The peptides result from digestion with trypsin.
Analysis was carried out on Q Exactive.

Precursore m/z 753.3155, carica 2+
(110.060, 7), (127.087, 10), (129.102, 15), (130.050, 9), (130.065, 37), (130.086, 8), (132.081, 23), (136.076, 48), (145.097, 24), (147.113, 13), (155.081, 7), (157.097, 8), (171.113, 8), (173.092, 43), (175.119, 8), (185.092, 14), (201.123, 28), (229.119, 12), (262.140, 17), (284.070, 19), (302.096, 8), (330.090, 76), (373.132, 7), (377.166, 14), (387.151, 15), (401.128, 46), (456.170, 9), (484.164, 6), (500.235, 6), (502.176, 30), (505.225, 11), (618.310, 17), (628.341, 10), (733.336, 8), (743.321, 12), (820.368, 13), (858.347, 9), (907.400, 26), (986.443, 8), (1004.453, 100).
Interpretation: C(+39.99)WATPSSDLQDDK
Posterior probability: 75%
Lower-ranked matches: none in contention
Neutral mass: 1504.616 Da
Ions assigned: 129.102 is y1-H2O, 130.086 is y1-NH3, 145.097 is internal AT-CO, 147.113 is y1, 155.081 is internal AT-H2O, 157.097 is internal PS-CO, 173.092 is internal AT, 185.092 is internal PS, 201.123 is internal DL-CO, 229.119 is internal DL, 262.140 is y2, 302.096 is a2, 330.090 is b2, 373.132 is a3, 377.166 is y3, 387.151 is internal PSSD, 401.128 is b3, 484.164 is b4-H2O, 500.235 is internal PSSDL, 502.176 is b4, 505.225 is y4, 618.310 is y5, 733.336 is y6, 820.368 is y7, 907.400 is y8, 986.443 is y9-H2O, 1004.453 is y9